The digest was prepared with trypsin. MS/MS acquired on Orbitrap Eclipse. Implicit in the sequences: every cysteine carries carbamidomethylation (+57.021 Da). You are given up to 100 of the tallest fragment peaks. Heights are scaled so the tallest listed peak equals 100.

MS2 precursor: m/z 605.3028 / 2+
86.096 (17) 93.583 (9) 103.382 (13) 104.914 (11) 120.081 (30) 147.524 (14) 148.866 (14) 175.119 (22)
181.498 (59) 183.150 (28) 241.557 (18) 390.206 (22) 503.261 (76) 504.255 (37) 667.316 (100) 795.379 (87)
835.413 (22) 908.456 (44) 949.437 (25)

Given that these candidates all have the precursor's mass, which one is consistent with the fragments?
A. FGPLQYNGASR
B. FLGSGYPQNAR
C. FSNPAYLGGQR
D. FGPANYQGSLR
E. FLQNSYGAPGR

A.

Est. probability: 0.99
Fragment ions: 667.32 is y6; 795.38 is y7; 503.26 is y9(2+); 908.46 is y8; 504.26 is y5; 120.08 is immonium F; 390.21 is y4; 175.12 is y1; 86.10 is immonium L/I